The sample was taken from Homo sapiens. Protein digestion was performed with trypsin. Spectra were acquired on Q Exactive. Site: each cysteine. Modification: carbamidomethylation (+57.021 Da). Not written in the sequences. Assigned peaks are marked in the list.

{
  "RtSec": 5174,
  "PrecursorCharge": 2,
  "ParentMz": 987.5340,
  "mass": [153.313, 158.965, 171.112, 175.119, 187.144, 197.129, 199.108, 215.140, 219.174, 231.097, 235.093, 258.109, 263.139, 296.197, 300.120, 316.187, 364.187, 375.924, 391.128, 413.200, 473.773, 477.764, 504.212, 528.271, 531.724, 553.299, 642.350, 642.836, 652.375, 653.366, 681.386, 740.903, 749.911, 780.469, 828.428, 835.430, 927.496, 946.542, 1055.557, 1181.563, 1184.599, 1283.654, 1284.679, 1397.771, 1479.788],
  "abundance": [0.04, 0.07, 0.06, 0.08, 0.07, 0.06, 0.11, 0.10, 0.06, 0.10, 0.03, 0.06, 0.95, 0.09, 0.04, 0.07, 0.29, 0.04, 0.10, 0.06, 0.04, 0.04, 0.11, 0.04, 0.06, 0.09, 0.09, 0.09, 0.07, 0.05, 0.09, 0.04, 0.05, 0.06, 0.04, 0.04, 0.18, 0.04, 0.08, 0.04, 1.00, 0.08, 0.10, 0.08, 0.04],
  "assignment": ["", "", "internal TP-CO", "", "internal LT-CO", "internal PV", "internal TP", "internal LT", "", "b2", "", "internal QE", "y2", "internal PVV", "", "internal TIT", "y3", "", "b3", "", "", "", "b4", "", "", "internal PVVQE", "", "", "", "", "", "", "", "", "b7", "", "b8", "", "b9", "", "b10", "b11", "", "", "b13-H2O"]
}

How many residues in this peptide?
Its length is 17 residues.

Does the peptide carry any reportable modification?
No, there is none to report.

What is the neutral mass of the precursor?
Multiplying (m/z − 1.00728) by 2 gives a neutral mass of 1973.053 Da.

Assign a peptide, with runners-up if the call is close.
TECIKPVVQEVLTITPF
ID confidence: 0.99
Competing matches: none

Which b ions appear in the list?
b2, b3, b4, b7, b8, b9, b10 and b11.

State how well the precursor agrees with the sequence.
Theory gives m/z 987.5345; the error is then -0.5 ppm.

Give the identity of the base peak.
Assignment for m/z 1184.599: b10, i.e. the first 10 residues (TECIKPVVQE), charge 1+.